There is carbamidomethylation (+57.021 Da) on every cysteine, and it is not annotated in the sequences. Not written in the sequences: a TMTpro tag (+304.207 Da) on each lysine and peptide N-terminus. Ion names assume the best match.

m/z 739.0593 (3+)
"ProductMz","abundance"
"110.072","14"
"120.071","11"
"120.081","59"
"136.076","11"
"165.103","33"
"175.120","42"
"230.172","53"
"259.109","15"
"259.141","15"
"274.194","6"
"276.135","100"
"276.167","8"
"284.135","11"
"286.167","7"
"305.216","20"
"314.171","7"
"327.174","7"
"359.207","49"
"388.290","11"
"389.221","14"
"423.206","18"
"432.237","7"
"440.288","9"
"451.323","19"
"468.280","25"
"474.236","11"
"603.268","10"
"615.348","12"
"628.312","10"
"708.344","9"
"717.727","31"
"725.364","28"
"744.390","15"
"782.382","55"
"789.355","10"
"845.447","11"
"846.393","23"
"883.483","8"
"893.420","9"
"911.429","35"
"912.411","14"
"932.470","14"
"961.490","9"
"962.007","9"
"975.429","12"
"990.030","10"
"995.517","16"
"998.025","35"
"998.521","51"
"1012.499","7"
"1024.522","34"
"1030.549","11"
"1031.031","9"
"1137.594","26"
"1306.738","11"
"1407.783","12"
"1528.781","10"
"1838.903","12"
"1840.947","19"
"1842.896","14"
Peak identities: imm F = 120.081, y3-CH4SO = 359.207, y1 = 175.120, parent-CH4SO+++ = 717.727, b1 = 468.280, intact tag = 305.216, y3 = 423.206, y2-NH3 = 259.141, b3 = 744.390, b5 = 932.470, y10-CH4SO = 1407.783, b2 = 615.348, y4-CH4SO = 474.236, b4 = 845.447, imm Y = 136.076, y9-CH4SO = 1306.738, a1 = 440.288, b11-H2O++ = 961.490, b11-NH3++ = 962.007, y2 = 276.167
Peptide matches:
1. YFETSALKEDM(+15.99)TR, probability 99%
Monoisotopic mass: 2214.1488 Da | Matched intensity: 33% | Cleavages seen: 8 of 12 | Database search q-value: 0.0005 | Protein's organism: Mus musculus | Observed mass: 2214.156 Da | Order not fixed by the main ion series: A6-D10

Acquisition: Sampled organism(s): Mus musculus. Experimental condition: material: medial prefrontal cortex. Protease used: trypsin. Spectra were acquired on Orbitrap Fusion Lumos.